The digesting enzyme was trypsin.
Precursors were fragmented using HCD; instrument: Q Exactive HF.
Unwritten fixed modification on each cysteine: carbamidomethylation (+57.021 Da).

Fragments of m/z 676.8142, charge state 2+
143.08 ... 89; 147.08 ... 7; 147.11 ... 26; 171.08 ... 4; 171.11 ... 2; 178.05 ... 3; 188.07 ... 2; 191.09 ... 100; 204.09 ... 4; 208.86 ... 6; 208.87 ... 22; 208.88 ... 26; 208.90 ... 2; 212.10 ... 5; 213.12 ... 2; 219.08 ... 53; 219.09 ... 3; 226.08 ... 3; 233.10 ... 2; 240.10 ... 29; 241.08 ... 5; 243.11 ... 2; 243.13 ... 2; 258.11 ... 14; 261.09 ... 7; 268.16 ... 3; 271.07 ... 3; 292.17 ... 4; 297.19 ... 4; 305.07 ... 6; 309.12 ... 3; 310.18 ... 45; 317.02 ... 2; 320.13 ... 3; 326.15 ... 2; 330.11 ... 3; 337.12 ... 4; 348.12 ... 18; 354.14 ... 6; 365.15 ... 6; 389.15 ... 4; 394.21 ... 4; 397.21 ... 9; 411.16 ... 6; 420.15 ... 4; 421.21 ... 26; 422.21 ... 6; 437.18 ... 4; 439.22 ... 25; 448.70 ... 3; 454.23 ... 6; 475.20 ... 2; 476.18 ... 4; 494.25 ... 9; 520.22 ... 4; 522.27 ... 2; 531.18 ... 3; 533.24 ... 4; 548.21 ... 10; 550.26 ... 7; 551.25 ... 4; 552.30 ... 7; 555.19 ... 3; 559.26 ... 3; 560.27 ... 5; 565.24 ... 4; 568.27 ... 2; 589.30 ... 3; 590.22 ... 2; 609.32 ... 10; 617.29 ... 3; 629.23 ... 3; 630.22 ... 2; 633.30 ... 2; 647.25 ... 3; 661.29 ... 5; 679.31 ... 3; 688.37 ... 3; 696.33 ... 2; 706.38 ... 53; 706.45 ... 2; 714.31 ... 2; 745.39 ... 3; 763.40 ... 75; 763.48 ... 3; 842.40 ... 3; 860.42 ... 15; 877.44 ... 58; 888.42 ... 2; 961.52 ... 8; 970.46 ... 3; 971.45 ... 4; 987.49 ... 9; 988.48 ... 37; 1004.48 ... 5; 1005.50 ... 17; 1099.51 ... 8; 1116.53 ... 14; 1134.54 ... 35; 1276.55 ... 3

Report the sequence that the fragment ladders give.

The precursor at m/z 676.8142, charge 2+, has a neutral mass of 1351.614 Da.

y ladder, starting at 19.018 for water plus a proton, read from the C-terminus:
y1 147.11: +128.09 = K
y2 310.18: +163.07 = Y
y3 439.22: +129.04 = E
y4 552.30: +113.08 = L/I
y5 609.32: +57.02 = G
y6 706.38: +97.06 = P
y7 763.40: +57.02 = G
y8 877.44: +114.04 = N
y9 1005.50: +128.06 = Q
y10 1134.54: +129.04 = E
From the final y ion to the whole peptide (MH+): 218.08 = a gap that may be A + M(+15.99), or M + S (this step gives no order)

From the N-terminus, the b series, with one proton (1.007) as its origin:
b2 219.08: +218.07 = a gap that may be A + M(+15.99), or M + S (this step gives no order)
b3 348.12: +129.04 = E
b4 476.18: +128.06 = Q
b5 590.22: +114.04 = N
b6 647.25: +57.03 = G

These steps get as far as [218.07]EQNGPGLEYK, leaving the gaps open. L is written for L/I.

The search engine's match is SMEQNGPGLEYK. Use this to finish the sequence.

SM accounts for the 218.07 gap (calc. 218.073).
The whole peptide comes to 1351.608 Da, against 1351.614 measured.

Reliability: 0.99
Ions assigned:
147.11 y_1
171.11 internal GL
191.09 a_2
212.10 internal GPG
219.08 b_2
233.10 internal ME-CO
240.10 internal EQ-H2O
243.11 internal QN
243.13 internal LE
258.11 internal EQ
261.09 internal ME
268.16 internal PGL
292.17 y_2-H2O
310.18 y_2
320.13 a_3
326.15 internal NGPG
330.11 b_3-H2O
348.12 b_3
389.15 internal MEQ
397.21 internal PGLE
421.21 y_3-H2O
439.22 y_3
476.18 b_4
494.25 y_9-H2O++
552.30 y_4
559.26 y_10-NH3++
560.27 internal PGLEY
590.22 b_5
609.32 y_5
629.23 b_6-H2O
630.22 b_6-NH3
633.30 y_11++
647.25 b_6
688.37 y_6-H2O
706.38 y_6
745.39 y_7-H2O
763.40 y_7
860.42 y_8-NH3
877.44 y_8
987.49 y_9-H2O
988.48 y_9-NH3
1005.50 y_9
1116.53 y_10-H2O
1134.54 y_10